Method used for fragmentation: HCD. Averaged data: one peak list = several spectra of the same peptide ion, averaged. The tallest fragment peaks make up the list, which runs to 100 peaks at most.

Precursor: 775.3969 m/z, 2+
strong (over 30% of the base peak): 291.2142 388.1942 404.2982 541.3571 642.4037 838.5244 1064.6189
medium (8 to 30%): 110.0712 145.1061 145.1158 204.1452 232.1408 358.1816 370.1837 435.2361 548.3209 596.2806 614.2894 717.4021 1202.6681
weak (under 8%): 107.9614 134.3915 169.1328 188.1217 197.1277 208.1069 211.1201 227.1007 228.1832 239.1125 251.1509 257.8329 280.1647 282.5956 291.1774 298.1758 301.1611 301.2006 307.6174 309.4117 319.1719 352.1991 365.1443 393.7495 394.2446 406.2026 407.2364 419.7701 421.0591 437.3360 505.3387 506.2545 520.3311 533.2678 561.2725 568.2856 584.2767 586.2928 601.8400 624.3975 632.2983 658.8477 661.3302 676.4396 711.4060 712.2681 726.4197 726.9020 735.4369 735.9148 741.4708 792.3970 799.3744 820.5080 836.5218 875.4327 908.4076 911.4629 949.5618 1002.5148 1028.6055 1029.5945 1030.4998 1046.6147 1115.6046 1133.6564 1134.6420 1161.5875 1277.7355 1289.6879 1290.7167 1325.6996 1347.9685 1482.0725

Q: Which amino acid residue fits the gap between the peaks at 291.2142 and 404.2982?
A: They sit 113.0840 apart, and that matches leucine or isoleucine (L/I) (residue mass 113.0841).

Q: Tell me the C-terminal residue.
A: K (lysine).

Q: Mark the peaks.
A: 291.2142 -> y1 +K[iTRAQ4plex], 404.2982 -> y2 +L, 541.3571 -> y3 +H, 642.4037 -> y4 +T, 741.4708 -> y5 +V, 838.5244 -> y6 +P, 419.7701 -> y6(2+), 1064.6189 -> y8 +PE, 232.1408 -> b1 +[iTRAQ4plex]-S, 319.1719 -> b2 +S, 712.2681 -> b5 +S[Phospho]PE, 624.3975 -> y4-18, 820.5080 -> y6-18, 949.5618 -> y7-18, 1046.6147 -> y8-18, 301.1611 -> b2-18, 388.1942 -> b3-98, 614.2894 -> b5-98, 911.4629 -> b8-98, 204.1452 -> a1, 291.1774 -> a2, 169.1328 -> internal PV-28, 197.1277 -> internal PV, 211.1201 -> internal TH-28, 227.1007 -> internal PE, 239.1125 -> internal TH, 251.1509 -> internal HL, 280.1647 -> internal PVT-18, 298.1758 -> internal PVT, 352.1991 -> internal THL, 435.2361 -> internal PVTH, 548.3209 -> internal PVTHL, 661.3302 -> internal PEPVTH, 110.0712 -> Imm-H, 145.1061 -> cleaved tag

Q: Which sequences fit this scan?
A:
#1 [iTRAQ4plex]-SSS[Phospho]PEPVTHLK[iTRAQ4plex]	0.99

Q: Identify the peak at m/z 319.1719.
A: At m/z 319.1719 the ion is b2, which denotes the first 2 residues (SS), charge 1+.